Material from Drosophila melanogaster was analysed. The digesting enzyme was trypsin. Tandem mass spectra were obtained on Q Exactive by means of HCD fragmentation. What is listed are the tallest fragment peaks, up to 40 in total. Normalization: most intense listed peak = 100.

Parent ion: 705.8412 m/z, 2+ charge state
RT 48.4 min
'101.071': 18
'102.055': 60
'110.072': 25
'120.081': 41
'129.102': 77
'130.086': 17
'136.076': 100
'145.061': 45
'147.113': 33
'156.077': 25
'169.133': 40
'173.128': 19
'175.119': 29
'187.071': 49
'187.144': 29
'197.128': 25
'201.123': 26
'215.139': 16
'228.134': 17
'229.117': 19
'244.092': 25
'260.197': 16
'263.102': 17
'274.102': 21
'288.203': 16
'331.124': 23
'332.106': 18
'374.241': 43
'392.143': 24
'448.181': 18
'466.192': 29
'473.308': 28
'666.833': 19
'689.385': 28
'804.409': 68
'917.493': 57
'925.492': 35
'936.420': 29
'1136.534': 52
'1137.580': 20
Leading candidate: SGEGYIDTDVNLK
How sure: confident, 99%
Matched intensity: 52%
Measured neutral mass: 1409.668 Da
Ion assignments: imm E at 102.055, y1-H2O at 129.102, y1-NH3 at 130.086, imm Y at 136.076, b2 at 145.061, y1 at 147.113, int(GEG) at 244.092, y2 at 260.197, b3 at 274.102, b4 at 331.124, int(DTD) at 332.106, y3 at 374.241, y4 at 473.308, y6 at 689.385, y7 at 804.409, y8 at 917.493, y10 at 1137.580